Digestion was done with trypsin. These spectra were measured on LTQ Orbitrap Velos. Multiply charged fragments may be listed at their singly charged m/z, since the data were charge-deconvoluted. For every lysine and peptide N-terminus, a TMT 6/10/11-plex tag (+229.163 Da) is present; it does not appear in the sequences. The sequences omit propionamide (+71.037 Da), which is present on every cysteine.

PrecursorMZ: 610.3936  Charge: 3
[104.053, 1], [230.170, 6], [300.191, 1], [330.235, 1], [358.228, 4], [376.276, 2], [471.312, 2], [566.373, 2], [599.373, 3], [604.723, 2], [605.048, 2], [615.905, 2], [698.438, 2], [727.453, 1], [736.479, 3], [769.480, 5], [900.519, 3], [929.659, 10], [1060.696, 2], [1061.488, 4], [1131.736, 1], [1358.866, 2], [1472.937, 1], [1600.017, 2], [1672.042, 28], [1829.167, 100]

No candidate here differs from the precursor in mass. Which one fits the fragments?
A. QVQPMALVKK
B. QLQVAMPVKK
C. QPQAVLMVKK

B (QLQVAMPVKK).

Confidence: 0.99
Identified fragments:
- 104.053: Imm-M
- 230.170: tag ion
- 330.235: a(1)+
- 358.228: b(1)+
- 376.276: y(1)+
- 471.312: b(2)+
- 566.373: y(6)++
- 599.373: b(3)+
- 604.723: precursor-NH3+++
- 615.905: y(7)++
- 698.438: b(4)+
- 727.453: b(9)++
- 736.479: y(9)++
- 769.480: b(5)+
- 900.519: b(6)+
- 929.659: y(4)+
- 1060.696: y(5)+
- 1131.736: y(6)+
- 1358.866: y(8)+
- 1829.167: precursor+